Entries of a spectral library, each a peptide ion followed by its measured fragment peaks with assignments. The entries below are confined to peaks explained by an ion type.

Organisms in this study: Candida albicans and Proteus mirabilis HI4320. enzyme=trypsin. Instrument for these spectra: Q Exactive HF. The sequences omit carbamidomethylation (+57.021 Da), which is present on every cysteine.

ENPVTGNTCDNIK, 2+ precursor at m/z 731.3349
129.103	9	y1-H2O
130.087	8	y1-NH3
147.113	13	y1
169.134	100	int. PV-CO
197.129	26	int. PV
201.124	7	int. VT
216.098	6	a2
226.082	25	b2-H2O
227.065	5	b2-NH3
230.078	4	int. DN
244.093	47	b2
260.197	5	y2
273.119	4	int. TGN
280.166	9	int. PVT-H2O
298.178	18	int. PVT
323.135	14	b3-H2O
324.118	6	b3-NH3
341.146	9	b3
357.212	4	y3-NH3
374.166	3	int. TGNT
374.240	16	y3
390.108	7	int. CDN
412.220	5	int. NPVT
422.203	3	b4-H2O
423.188	3	b4-NH3
489.268	11	y4
491.157	5	int. NTCD
750.346	13	y6
864.387	9	y7
904.386	4	y8-NH3
921.410	31	y8
1004.445	5	y9-H2O
1005.434	9	y9-NH3
1022.458	60	y9
1121.525	9	y10
1218.580	9	y11
Confidence in the match: 99%

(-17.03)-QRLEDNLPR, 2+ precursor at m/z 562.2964
158.093	27	y1-NH3
175.119	83	y1
240.147	26	a2
251.113	24	b2-NH3
255.145	94	y2-NH3
268.140	42	b2
272.172	66	y2
364.198	24	b3-NH3
482.270	21	y4-NH3
499.299	100	y4
510.266	23	b4
614.324	41	y5
625.293	88	b5
739.338	72	b6
743.372	32	y6
824.425	40	a7
852.427	25	b7
856.456	39	y7
Confidence in the match: 99%